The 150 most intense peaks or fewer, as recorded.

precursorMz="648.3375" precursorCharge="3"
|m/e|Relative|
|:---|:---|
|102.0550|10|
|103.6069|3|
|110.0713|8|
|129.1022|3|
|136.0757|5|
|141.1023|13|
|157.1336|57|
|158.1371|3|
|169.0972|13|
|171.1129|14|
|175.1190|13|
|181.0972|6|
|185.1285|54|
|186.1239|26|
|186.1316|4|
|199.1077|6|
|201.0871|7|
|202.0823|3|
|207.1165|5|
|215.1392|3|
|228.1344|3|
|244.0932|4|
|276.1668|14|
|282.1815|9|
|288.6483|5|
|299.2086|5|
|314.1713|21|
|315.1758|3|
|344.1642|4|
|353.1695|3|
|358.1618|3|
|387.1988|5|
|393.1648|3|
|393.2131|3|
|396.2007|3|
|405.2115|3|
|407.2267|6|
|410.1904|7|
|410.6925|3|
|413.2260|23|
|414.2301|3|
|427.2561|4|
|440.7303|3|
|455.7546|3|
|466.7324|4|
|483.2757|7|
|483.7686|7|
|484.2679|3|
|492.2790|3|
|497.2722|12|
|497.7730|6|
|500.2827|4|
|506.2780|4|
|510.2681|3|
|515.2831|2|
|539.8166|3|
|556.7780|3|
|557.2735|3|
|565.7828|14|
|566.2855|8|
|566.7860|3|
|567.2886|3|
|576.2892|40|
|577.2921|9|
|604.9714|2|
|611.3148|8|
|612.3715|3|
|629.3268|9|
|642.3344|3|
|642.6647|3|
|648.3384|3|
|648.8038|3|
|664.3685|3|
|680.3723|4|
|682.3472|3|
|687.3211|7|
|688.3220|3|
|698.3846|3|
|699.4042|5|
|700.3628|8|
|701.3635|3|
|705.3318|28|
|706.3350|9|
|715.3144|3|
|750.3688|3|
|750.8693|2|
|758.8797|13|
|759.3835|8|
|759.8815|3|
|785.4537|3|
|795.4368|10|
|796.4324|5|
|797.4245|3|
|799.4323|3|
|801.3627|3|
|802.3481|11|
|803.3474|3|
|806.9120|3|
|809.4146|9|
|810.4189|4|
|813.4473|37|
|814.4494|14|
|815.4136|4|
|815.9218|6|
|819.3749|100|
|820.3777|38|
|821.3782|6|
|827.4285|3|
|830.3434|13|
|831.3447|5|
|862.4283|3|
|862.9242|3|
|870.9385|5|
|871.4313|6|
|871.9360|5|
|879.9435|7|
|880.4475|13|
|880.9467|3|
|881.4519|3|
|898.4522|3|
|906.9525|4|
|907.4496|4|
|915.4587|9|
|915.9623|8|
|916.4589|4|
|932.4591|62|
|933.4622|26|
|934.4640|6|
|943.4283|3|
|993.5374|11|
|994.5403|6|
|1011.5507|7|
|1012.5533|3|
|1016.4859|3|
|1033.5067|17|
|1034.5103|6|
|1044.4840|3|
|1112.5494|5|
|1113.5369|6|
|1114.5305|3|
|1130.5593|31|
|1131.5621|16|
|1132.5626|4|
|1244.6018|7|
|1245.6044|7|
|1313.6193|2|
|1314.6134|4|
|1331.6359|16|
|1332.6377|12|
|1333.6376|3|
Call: LAELK[Carbamidomethyl]SNPTLNEYHTR
Reliability: 90%
Lower-ranked matches: nothing close
Modified residues: carbamidomethylation on K5
Chemical formula: C84H135N25O28
Calculated mass: 1941.9908 Da
Precursor error: -0.1 ppm
Protein match: Apolipoprotein A-I (Apoa1, Q00623)
Protein positions: 201-216
Protein's organism: Mus musculus
Measured neutral mass: 1941.991 Da
Peak labels:
102.0550: Imm-E
110.0713: Imm-H
136.0757: Imm-Y
157.1336: a2
158.1371: a2 M+1
171.1129: internal PT-CO
175.1190: y1
181.0972: internal PT-H2O
185.1285: b2
186.1316: b2 M+1
199.1077: internal PT
201.0871: internal AE
202.0823: internal SN
207.1165: y3²⁺
215.1392: internal TL
228.1344: internal LN
244.0932: internal NE
276.1668: y2
288.6483: y4²⁺
299.2086: internal LK[Carbamidomethyl]
314.1713: b3
315.1758: b3 M+1
344.1642: y5-H2O²⁺
353.1695: y5²⁺
387.1988: internal K[Carbamidomethyl]SN
396.2007: y3-NH3
407.2267: b7²⁺
410.1904: y6²⁺
410.6925: y6²⁺ M+1
413.2260: y3
414.2301: y3 M+1
427.2561: b4
455.7546: b8²⁺
466.7324: y7²⁺
497.2722: b9-H2O²⁺
497.7730: b9-H2O²⁺ M+1
500.2827: internal LK[Carbamidomethyl]SN
506.2780: b9²⁺
515.2831: internal ELK[Carbamidomethyl]S
556.7780: y9-H2O²⁺
557.2735: y9-NH3²⁺
565.7828: y9²⁺
566.2855: y9²⁺ M+1
566.7860: y9²⁺ M+2
567.2886: y9²⁺ M+3
576.2892: y4
577.2921: y4 M+1
612.3715: b5
642.3344: parent-H2O³⁺
642.6647: parent-NH3³⁺
648.3384: parent³⁺
687.3211: y5-H2O
688.3220: y5-H2O M+1
699.4042: b6
705.3318: y5
706.3350: y5 M+1
750.3688: y12-NH3²⁺
750.8693: y12-NH3²⁺ M+1
758.8797: y12²⁺
759.3835: y12²⁺ M+1
759.8815: y12²⁺ M+2
785.4537: a7
795.4368: b7-H2O
801.3627: y6-H2O
802.3481: y6-NH3
803.3474: y6-NH3 M+1
806.9120: y13-NH3²⁺
813.4473: b7
814.4494: b7 M+1
815.4136: y13²⁺
815.9218: y13²⁺ M+1
819.3749: y6
820.3777: y6 M+1
821.3782: y6 M+2
870.9385: y14-H2O²⁺
879.9435: y14²⁺
880.4475: y14²⁺ M+1
880.9467: y14²⁺ M+2
881.4519: y14²⁺ M+3
906.9525: y15-NH3²⁺
907.4496: y15-NH3²⁺ M+1
915.4587: y15²⁺
915.9623: y15²⁺ M+1
916.4589: y15²⁺ M+2
932.4591: y7
933.4622: y7 M+1
934.4640: y7 M+2
993.5374: b9-H2O
994.5403: b9-H2O M+1
1011.5507: b9
1012.5533: b9 M+1
1016.4859: y8-NH3
1033.5067: y8
1034.5103: y8 M+1
1112.5494: y9-H2O
1113.5369: y9-NH3
1114.5305: y9-NH3 M+1
1130.5593: y9
1131.5621: y9 M+1
1132.5626: y9 M+2
1244.6018: y10
1245.6044: y10 M+1
1313.6193: y11-H2O
1314.6134: y11-NH3
1331.6359: y11
1332.6377: y11 M+1
1333.6376: y11 M+2

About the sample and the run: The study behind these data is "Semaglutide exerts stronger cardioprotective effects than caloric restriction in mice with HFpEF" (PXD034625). The sample was obtained from Mus musculus. Sample conditions: material: blood plasma. For digestion, trypsin was used. The fragmentation method was HCD.